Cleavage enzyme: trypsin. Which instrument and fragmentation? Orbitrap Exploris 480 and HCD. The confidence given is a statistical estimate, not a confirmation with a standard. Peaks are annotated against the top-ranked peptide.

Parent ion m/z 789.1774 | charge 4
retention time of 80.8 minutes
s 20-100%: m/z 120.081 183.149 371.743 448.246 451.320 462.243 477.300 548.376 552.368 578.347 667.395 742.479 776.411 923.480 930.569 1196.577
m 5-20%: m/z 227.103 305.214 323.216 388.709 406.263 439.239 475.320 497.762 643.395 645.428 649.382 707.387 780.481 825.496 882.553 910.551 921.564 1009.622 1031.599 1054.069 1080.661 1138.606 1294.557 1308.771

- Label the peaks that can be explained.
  {"F immonium": 120.081, "tag ion": 305.214, "b1": 406.263, "y1": 451.320, "b2": 477.300, "y2": 552.368, "b3": 578.347, "int PILYR": 643.395, "y3-H2O": 649.382, "y3": 667.395, "b4": 707.387, "b5-H3PO4": 776.411, "y4": 780.481, "y12++": 825.496, "y14-H2O++": 921.564, "b6-H3PO4": 923.480, "y14++": 930.569, "y16++": 1031.599, "b9-H3PO4": 1196.577, "b9": 1294.557}

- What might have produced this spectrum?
  (tmtpro)-TATES(ph)FASDPILYRPVAVALDTK(tmtpro)
Conf.: 0.99
Lower-ranked matches: none found